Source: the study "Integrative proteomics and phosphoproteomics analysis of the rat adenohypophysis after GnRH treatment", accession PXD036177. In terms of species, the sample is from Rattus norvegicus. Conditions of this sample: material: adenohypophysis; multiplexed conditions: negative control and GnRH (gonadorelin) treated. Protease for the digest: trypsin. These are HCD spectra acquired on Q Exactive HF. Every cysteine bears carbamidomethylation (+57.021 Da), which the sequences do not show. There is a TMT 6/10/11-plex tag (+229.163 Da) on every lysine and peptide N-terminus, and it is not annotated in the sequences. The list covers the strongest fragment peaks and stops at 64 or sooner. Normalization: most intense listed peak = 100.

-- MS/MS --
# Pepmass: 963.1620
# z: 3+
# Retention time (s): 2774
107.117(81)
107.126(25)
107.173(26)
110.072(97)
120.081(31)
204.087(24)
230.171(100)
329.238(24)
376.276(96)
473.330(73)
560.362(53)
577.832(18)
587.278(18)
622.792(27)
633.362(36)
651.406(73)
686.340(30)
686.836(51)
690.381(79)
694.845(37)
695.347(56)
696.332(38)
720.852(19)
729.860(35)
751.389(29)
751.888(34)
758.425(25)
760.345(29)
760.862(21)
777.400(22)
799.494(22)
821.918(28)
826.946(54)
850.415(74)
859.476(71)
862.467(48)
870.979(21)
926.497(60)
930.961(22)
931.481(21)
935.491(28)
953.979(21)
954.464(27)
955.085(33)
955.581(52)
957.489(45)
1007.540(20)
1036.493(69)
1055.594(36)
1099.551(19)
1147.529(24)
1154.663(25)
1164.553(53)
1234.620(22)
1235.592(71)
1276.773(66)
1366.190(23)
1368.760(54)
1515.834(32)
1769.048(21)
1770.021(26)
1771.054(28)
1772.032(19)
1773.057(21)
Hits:
1) VVNSETPVVVDFHAQWCGPCK - very strong, 99%
Formula: C123[13C]8H201N31[15N]2O36S2 | Monoisotopic mass: 2886.4563 Da | Precursor error: +2.7 ppm | Explained intensity: 50% | Bonds covered: 14 of 20 | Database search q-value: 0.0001 | Protein's organism: Rattus norvegicus | Order not shown by the fragments: V2-E5, P7-V8, V10-D11, P19-C20
Peak identities: whole tag 230.171, imm H 110.072, y1 376.276, y4 690.381, y5 850.415, y8 1235.592, b6 859.476, y6 1036.493, b15++ 926.497, b13++ 826.946, b11 1368.760, y7 1164.553, y9++ 686.836, b14++ 862.467, precursor-NH3+++ 957.489, b8 1055.594, y3 633.362, b12 1515.834, imm F 120.081, b5 758.425, b9 1154.663, b1 329.238, y7-NH3 1147.529, b17++ 1099.551